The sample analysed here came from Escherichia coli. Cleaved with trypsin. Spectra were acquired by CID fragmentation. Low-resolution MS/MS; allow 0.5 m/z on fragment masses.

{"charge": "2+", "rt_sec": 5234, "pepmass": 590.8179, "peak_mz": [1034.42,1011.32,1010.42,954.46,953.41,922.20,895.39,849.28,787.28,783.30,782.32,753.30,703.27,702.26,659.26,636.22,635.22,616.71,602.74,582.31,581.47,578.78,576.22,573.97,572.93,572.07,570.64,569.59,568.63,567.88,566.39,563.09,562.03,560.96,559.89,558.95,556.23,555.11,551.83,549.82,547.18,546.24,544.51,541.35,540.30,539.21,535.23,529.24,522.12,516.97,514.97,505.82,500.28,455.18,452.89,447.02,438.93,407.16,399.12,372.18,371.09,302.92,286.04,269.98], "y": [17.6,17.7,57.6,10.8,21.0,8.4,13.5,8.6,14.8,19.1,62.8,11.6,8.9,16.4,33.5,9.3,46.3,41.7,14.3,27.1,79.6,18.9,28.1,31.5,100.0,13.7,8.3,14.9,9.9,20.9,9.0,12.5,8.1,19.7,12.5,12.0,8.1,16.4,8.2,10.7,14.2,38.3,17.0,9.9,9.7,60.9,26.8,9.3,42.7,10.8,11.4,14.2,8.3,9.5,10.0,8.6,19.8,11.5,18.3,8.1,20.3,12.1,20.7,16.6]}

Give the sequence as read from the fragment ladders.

The precursor ion (m/z 590.8179, charge 2+) has a neutral mass of 1179.621 Da.

y series, read from the C-terminus, beginning at water plus a proton (19.018):
y 407.16: +388.14 = unidentified residues
y 522.12: +114.96 = D
y 635.22: +113.10 = L/I
y 782.32: +147.10 = F
y 895.39: +113.07 = L/I
y 1010.42: +115.03 = D
Step from the final y ion to the whole peptide (MH+): 170.21 = maybe A + V, or G + L/I; order not shown

The b ions, taken from the N-terminus, build up from a proton (1.007):
b 286.04: +285.03 = maybe E + R, or V + W; order not shown
b 399.12: +113.08 = L/I
b 546.24: +147.12 = F
b 659.26: +113.02 = L/I
b 1034.42: +375.16 = unidentified residues
From the final b ion to the whole peptide (MH+ minus water): 128.20 = K/Q

Joining the ladders at b 1034.42 and y 407.16: 259.94 = maybe E + M, or F + L/I, or L/I + M(+15.99), or P + Y; order not shown

Partial sequence: [170.21 Da]DLFLD[259.94 Da](K/Q). I and L are not distinguished.

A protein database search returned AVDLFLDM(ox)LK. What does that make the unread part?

170.21: AV, 170.106 by calculation
259.94: M(ox)L, 260.119 by calculation
Calculated mass 1179.621 Da; observed 1179.621 Da.

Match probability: 99%
Annotation: 407.16 y3 +M(ox)LK, 522.12 y4 +D, 635.22 y5 +L, 782.32 y6 +F, 895.39 y7 +L, 1010.42 y8 +D, 505.82 y8++, 286.04 b3 +AVD, 399.12 b4 +L, 546.24 b5 +F, 659.26 b6 +L, 1034.42 b9 +DM(ox)L, 371.09 a4, 581.47 precursor-H2O++, 547.18 b5 M+1, 636.22 y5 M+1, 783.30 y6 M+1, 1011.32 y8 M+1